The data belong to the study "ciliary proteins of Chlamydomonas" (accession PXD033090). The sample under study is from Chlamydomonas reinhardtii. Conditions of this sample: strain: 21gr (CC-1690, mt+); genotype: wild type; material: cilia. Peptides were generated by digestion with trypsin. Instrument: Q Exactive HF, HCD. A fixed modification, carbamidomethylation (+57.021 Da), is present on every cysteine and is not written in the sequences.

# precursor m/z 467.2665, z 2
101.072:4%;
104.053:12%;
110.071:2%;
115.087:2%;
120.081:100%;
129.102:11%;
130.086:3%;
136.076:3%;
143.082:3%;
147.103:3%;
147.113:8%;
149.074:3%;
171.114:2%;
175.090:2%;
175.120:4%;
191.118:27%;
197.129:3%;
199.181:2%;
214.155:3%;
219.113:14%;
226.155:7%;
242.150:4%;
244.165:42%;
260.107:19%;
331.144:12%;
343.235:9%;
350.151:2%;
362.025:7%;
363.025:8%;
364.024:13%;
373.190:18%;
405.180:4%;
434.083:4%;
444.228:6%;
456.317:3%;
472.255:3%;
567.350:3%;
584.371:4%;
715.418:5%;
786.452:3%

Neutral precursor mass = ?
The neutral mass is 932.518 Da, from (m/z − 1.00728) × 2.

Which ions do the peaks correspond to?
F immonium 120.081, y2 244.165, a2 191.118, int. MQ 260.107, int. MQI 373.190, b2 219.113, M immonium 104.053, int. AMQ 331.144, y1-H2O 129.102, y3 343.235, y1 147.113, y2-H2O 226.155, int. AMQI 444.228, y6 715.418, int. QI 242.150, y5 584.371, Q immonium 101.072, y7 786.452, y5-NH3 567.350, y1-NH3 130.086, y4 456.317, int. VP 197.129, int. QI-CO 214.155, int. MQIV 472.255, b3 350.151

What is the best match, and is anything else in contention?
1) FAMQIVPK (confidence 0.99)

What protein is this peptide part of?
Uncharacterized protein (CHLRE_01g025400v5, A0A2K3E6E5), residues 2433 to 2440.

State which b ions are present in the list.
b2 and b3.

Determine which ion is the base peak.
The ion at m/z 120.081 is F immonium, corresponding to the immonium ion of phenylalanine.

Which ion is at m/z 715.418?
The m/z 715.418 peak is y6, meaning the last 6 residues (MQIVPK), charge 1+.